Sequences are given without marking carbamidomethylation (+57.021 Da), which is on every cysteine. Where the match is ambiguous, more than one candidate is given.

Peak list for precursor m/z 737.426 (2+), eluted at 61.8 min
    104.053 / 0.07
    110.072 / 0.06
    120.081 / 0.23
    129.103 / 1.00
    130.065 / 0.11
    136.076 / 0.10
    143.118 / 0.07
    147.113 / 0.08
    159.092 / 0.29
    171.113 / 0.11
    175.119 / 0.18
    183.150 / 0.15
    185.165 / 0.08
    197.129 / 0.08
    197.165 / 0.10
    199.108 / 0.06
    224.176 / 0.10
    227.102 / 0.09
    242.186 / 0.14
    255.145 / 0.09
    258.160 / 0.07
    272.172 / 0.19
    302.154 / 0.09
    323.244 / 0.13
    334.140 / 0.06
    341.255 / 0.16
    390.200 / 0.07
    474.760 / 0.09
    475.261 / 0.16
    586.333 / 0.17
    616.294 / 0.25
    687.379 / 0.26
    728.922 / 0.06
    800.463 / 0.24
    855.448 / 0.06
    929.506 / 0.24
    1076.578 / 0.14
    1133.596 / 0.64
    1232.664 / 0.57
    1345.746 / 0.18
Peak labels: 175.119 = y1 +R; 272.172 = y2 +P; 586.333 = y6; 687.379 = y7 +T; 800.463 = y8 +L; 929.506 = y9 +E; 1076.578 = y10 +F; 1133.596 = y11 +G; 1232.664 = y12 +V; 1345.746 = y13 +L; 242.186 = b2 +KL; 341.255 = b3 +V; 255.145 = y2-NH3; 224.176 = b2-H2O; 323.244 = b3-H2O; 143.118 = int. GI-CO; 171.113 = int. GI; 334.140 = int. GFE; 390.200 = int. FEL; 120.081 = imm F
Putative peptide: KLVGFELTGSGIPR
Estimated confidence: 99%
Formula: C67H112N18O19
Calculated mass: 1472.8351 Da
Bond coverage: 10 of 13
Protein match: Aminomethyltransferase (gcvT, Q1D7X4)
Measured neutral mass: 1472.837 Da

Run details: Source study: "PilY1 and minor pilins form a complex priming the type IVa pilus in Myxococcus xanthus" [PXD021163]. In terms of species, the sample is from Myxococcus xanthus DK 1622. Sample details: strain: DK1622 derivative. enzyme=trypsin. Recorded on Q Exactive.